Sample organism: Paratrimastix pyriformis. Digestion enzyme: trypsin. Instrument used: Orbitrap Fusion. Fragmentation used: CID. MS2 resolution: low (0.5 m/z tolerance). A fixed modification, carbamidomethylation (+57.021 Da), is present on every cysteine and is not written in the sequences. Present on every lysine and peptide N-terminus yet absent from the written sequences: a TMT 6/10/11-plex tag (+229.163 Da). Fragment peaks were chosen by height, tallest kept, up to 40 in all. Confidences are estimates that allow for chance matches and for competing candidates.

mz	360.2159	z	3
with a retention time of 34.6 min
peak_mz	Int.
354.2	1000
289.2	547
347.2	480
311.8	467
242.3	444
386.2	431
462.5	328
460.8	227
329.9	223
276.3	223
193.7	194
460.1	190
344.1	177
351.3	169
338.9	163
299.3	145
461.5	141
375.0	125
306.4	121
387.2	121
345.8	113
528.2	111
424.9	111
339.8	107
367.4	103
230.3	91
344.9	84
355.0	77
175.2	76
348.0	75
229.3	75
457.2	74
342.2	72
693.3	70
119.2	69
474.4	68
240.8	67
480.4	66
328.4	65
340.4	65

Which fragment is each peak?
175.2: y_1
193.7: y_4++
229.3: y_5++
240.8: b_2++
276.3: b_3++
289.2: y_3
311.8: b_4++
347.2: b_5++
354.2: precursor-H2O+++
367.4: b_1
386.2: y_4
387.2: y_4 M+1
457.2: y_5
480.4: b_2
528.2: y_6
693.3: b_5

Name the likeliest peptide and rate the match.
HLAAAPGGR
Probability correct: 0.99
Runners-up: n/a